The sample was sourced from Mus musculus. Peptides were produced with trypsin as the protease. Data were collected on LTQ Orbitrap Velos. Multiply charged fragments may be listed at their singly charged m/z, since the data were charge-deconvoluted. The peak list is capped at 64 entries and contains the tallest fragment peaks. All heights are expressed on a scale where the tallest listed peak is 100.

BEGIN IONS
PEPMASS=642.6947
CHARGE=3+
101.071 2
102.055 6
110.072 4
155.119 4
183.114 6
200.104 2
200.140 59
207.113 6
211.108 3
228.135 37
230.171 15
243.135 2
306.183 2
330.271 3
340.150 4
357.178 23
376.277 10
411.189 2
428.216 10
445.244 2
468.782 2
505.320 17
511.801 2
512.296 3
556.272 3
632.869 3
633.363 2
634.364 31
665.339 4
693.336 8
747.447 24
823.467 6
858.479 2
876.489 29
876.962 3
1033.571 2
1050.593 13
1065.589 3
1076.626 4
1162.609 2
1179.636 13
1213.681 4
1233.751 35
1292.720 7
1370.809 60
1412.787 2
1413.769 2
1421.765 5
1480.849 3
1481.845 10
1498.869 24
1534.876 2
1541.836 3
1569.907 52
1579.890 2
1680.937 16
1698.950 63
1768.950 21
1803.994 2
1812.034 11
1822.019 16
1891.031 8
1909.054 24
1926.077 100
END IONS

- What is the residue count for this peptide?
  12 amino acid residues.

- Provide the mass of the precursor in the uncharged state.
  With 1.00728 as the proton mass, (m/z − 1.00728) × 3 = 1925.062 Da.

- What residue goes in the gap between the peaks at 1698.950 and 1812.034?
  Observed 113.084, residue mass 113.084, matched to leucine or isoleucine (L/I).

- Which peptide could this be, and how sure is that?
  {"NLEAQHK(tmt)ELEEK(tmt)": 0.99}

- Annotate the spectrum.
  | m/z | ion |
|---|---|
| 101.071 | Q immonium |
| 102.055 | E immonium |
| 110.072 | H immonium |
| 200.104 | int AQ |
| 200.140 | a2 |
| 211.108 | b2-NH3 |
| 228.135 | b2 |
| 230.171 | whole tag |
| 243.135 | int LE |
| 340.150 | b3-NH3 |
| 357.178 | b3 |
| 376.277 | y1 |
| 411.189 | b4-NH3 |
| 428.216 | b4 |
| 505.320 | y2 |
| 556.272 | b5 |
| 634.364 | y3 |
| 665.339 | a6 |
| 693.336 | b6 |
| 747.447 | y4 |
| 858.479 | y5-H2O |
| 876.489 | y5 |
| 1033.571 | b7-NH3 |
| 1050.593 | b7 |
| 1162.609 | b8-NH3 |
| 1179.636 | b8 |
| 1233.751 | y6 |
| 1292.720 | b9 |
| 1370.809 | y7 |
| 1421.765 | b10 |
| 1480.849 | y8-H2O |
| 1481.845 | y8-NH3 |
| 1498.869 | y8 |
| 1569.907 | y9 |
| 1680.937 | y10-H2O |
| 1698.950 | y10 |
| 1812.034 | y11 |
| 1926.077 | prec |